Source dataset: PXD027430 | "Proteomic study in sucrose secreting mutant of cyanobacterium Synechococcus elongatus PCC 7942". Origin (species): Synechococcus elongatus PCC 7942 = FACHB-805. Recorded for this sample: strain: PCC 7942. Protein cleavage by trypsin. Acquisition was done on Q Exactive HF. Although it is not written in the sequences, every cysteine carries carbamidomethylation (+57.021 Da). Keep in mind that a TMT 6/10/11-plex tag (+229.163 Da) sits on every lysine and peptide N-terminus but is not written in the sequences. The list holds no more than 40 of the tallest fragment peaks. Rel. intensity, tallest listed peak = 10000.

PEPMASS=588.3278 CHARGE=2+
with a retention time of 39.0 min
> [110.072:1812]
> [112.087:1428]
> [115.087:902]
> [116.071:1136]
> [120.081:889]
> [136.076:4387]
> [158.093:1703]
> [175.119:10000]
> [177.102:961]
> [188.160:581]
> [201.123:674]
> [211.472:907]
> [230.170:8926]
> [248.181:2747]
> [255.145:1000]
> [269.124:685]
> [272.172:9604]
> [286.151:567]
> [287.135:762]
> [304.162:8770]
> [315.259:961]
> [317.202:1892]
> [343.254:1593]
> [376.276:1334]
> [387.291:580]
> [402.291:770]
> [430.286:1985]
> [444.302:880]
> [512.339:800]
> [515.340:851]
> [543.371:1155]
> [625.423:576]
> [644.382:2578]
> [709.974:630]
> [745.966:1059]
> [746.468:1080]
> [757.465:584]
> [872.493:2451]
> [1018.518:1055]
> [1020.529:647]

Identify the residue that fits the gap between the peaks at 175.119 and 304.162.
Peak-to-peak difference 129.043; matches glutamate (E), residue mass 129.043.

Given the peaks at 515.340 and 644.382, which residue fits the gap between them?
Difference 129.042, in line with glutamate (E) (residue mass 129.043).

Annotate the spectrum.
{"175.119": "y1 +R", "304.162": "y2 +E", "343.254": "b1 +L", "444.302": "b2 +T", "515.340": "b3 +A", "644.382": "b4 +E", "757.465": "b5 +L", "872.493": "b6 +D", "158.093": "y1-NH3", "286.151": "y2-H2O", "287.135": "y2-NH3", "315.259": "a1", "112.087": "imm. R-NH3", "230.170": "cleaved tag"}

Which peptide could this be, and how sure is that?
LTAELDER
Confidence in the match: almost certain

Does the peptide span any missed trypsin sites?
None.

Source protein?
DUF3727 domain-containing protein (Synpcc7942_2397, Q31KJ2), residues 166 to 173.

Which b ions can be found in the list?
b1, b2, b3, b4, b5 and b6.

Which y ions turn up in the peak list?
y1 and y2.